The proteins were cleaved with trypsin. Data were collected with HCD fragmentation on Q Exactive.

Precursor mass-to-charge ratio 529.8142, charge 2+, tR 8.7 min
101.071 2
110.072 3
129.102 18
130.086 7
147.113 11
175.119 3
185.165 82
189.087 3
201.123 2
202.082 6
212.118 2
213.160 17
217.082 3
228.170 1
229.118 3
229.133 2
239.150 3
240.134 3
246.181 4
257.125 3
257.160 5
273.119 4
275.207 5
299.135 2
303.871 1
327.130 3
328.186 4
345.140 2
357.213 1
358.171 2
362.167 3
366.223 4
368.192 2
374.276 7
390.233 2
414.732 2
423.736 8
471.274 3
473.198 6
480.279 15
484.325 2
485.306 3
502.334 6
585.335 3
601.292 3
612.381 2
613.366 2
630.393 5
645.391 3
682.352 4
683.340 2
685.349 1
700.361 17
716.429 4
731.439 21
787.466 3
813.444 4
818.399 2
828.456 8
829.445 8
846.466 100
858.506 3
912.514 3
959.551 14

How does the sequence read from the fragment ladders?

The neutral mass is 1057.614 Da for the 2+ precursor at m/z 529.8142.

y series, read from the C-terminus, starting from water plus a proton (19.018):
y1 147.113: +128.095 = K
y2 246.181: +99.068 = V
y3 374.276: +128.095 = K
y4 502.334: +128.058 = Q
y5 630.393: +128.059 = Q
y6 731.439: +101.046 = T
y7 846.466: +115.027 = D
y8 959.551: +113.085 = L/I
Subtracting the last y ion from MH+: 99.07 = V

b ions in order from the N-terminus, measured from a proton (1.007):
b2 213.160: +212.153 = possibly L/I + V (order not shown)
b3 328.186: +115.026 = D
b? 685.349: +357.163 = an unresolved gap
b? 813.444: +128.095 = K
b? 912.514: +99.070 = V
What is left from the last b ion to MH+ less water: 128.10 = K

VIDTQQKVK, calculated mass 1057.613 Da, is the peptide that was matched. The steps do not tell L from I, so the letters chosen there are not shown by the ladders.

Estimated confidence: 0.99
Peak identities: 846.466 = y7, 185.165 = a2, 731.439 = y6, 129.102 = y1-H2O, 213.160 = b2, 480.279 = y8++, 959.551 = y8, 147.113 = y1, 829.445 = y7-NH3, 828.456 = y7-H2O, 423.736 = y7++, 130.086 = y1-NH3, 374.276 = y3, 502.334 = y4, 473.198 = int DTQQ, 630.393 = y5, 257.160 = int QK, 328.186 = b3, 366.223 = y6++, 813.444 = b7, 246.181 = y2, 912.514 = b8, 485.306 = y4-NH3, 217.082 = int DT, 327.130 = int DTQ-H2O, 257.125 = int QQ, 471.274 = y8-H2O++, 229.118 = int ID, 189.087 = int DT-CO, 345.140 = int DTQ, 613.366 = y5-NH3, 101.071 = Q immonium, 484.325 = y4-H2O, 414.732 = y7-H2O++, 358.171 = int TQQ, 201.123 = int ID-CO, 685.349 = b6, 228.170 = y2-H2O